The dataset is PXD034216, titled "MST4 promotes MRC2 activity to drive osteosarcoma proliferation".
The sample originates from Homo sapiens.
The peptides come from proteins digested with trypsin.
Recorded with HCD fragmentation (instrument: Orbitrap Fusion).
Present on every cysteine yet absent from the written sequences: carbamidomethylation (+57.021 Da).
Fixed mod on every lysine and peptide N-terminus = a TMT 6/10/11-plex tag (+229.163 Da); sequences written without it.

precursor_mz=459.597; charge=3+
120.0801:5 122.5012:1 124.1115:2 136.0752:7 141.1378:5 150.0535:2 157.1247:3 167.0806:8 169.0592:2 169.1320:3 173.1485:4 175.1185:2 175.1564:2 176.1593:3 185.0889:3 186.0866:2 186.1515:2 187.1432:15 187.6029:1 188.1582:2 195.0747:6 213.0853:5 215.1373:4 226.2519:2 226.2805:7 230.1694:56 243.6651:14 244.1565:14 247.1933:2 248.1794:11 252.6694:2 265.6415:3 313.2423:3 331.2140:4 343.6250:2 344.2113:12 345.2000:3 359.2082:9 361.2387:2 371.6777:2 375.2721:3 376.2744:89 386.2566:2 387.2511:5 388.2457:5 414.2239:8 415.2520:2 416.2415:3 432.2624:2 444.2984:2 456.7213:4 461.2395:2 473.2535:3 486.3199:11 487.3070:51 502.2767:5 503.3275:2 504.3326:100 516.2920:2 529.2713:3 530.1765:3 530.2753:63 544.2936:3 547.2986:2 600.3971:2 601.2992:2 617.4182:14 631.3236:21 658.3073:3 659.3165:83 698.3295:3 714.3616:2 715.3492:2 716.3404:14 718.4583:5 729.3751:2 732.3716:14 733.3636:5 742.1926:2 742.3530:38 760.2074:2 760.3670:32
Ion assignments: y1 +K at 376.27; y2 +Q at 504.33; y2(2+) at 252.67; y3 +L at 617.42; y4 +T at 718.46; b1 +N at 344.21; b3 +DA at 530.28; b4 +E at 659.32; b5 +T at 760.37; y2-H2O at 486.32; y2-NH3 at 487.31; y2-NH3(2+) at 244.16; y3-NH3 at 600.40; y5-H2O(2+) at 415.25; b5-H2O at 742.35; a3 at 502.28; a4 at 631.32; a5 at 732.37; int. TL-CO at 187.14; int. TL at 215.14; whole tag at 230.17
Sequences that fit: {"NDAETLQK": 0.98}
PTMs: only the fixed ones
Formula: C53[13C]8H103N13[15N]2O20
Theoretical neutral mass: 1375.7713 Da
Backbone bonds with an ion: 6 of 7